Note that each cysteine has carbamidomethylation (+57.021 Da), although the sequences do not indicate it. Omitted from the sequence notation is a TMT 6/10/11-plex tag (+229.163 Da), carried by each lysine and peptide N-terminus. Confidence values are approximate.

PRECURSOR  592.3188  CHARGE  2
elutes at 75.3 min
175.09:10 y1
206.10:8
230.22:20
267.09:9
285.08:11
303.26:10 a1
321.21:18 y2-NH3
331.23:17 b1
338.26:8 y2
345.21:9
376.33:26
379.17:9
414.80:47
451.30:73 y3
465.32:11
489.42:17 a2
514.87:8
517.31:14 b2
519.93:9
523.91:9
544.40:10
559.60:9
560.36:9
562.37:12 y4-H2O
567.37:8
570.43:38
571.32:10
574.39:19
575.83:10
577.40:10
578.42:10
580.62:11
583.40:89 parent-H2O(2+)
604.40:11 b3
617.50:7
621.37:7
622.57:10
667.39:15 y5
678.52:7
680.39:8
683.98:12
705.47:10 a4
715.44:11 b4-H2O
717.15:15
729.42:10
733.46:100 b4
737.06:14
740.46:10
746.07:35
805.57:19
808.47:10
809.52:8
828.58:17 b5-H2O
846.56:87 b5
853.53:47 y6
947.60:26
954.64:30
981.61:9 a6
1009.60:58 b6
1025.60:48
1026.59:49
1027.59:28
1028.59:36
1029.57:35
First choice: TWSELYR [99%]
PTMs: only the fixed ones
Chemical formula: C52[13C]4H83N12[15N]O15
Theoretical neutral mass: 1182.6236 Da
Protein match: Telomere-associated protein RIF1 (RIF1, Q5UIP0)
Protein positions: 707-713
Taxon: Homo sapiens
Neutral mass: 1182.623 Da

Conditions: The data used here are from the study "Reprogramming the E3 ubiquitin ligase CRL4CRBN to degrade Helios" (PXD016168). The sample under study is from Homo sapiens. Sample conditions: run type: fraction series; strain: Jurkat; material: cells; health: T-cell acute lymphoblastic leukemia cell line; time: 4 hours; tmt channels: vehicle (DMSO) x3, ALV1 1 µM, ALV2 1 µM; fraction: 15. Proteolytic enzyme: trypsin. Acquisition: CID on Orbitrap Fusion Lumos. Fragment m/z values are accurate only to about 0.5.